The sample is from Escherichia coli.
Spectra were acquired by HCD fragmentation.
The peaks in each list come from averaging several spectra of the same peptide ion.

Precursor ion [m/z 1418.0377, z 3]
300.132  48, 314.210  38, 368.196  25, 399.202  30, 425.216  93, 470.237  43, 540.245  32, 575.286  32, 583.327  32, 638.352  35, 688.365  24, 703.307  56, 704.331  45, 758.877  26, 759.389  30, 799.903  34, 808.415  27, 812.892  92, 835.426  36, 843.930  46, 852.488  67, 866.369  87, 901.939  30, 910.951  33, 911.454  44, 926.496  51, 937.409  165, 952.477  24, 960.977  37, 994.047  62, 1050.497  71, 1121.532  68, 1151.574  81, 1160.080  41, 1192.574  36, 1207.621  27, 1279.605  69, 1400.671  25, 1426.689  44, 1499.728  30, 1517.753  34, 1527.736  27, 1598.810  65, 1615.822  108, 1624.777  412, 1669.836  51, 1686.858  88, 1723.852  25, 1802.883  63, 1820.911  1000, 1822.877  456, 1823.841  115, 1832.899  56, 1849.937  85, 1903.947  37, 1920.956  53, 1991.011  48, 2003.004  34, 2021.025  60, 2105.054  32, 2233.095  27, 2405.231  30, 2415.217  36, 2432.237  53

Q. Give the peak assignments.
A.
| m/z | ion |
|---|---|
| 425.216 | y3 |
| 540.245 | y4 |
| 703.307 | y5 |
| 866.369 | y6 |
| 937.409 | y7 |
| 1050.497 | y8 |
| 1121.532 | y9 |
| 1192.574 | y10 |
| 1279.605 | y11 |
| 1426.689 | y12 |
| 1527.736 | y13 |
| 1624.777 | y14 |
| 812.892 | y14^2+ |
| 1723.852 | y15 |
| 1820.911 | y16 |
| 910.951 | y16^2+ |
| 1991.011 | y18 |
| 2105.054 | y19 |
| 2233.095 | y20 |
| 758.877 | b13^2+ |
| 1615.822 | b14 |
| 808.415 | b14^2+ |
| 1686.858 | b15 |
| 843.930 | b15^2+ |
| 1849.937 | b16 |
| 1920.956 | b17 |
| 960.977 | b17^2+ |
| 1160.080 | b21^2+ |
| 2432.237 | b22 |
| 1802.883 | y16-H2O |
| 901.939 | y16-H2O^2+ |
| 1400.671 | b12-NH3 |
| 1499.728 | b13-NH3 |
| 1598.810 | b14-NH3 |
| 799.903 | b14-NH3^2+ |
| 1669.836 | b15-NH3 |
| 835.426 | b15-NH3^2+ |
| 1832.899 | b16-NH3 |
| 1903.947 | b17-NH3 |
| 952.477 | b17-NH3^2+ |
| 2003.004 | b18-NH3 |
| 1151.574 | b21-NH3^2+ |
| 2415.217 | b22-NH3 |
| 1207.621 | b22-H2O^2+ |
| 300.132 | int(QNG) |
| 399.202 | int(VQNG) |
| 575.286 | int(PTFSAA) |
| 759.389 | b13^2+ isotope |
| 911.454 | y16^2+ isotope |

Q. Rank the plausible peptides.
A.
1. QIADDYQQALRDVVAYAVQNGIPVPTFSAAIAYYDSYR [confident, 99%]

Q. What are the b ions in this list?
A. b13, b14, b15, b16, b17, b21 and b22.

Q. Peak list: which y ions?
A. y3, y4, y5, y6, y7, y8, y9, y10, y11, y12, y13, y14, y15, y16, y18, y19 and y20.

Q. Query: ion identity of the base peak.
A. m/z: 1820.911 | Ion: y16 | Description: the last 16 residues (PVPTFSAAIAYYDSYR), charge 1+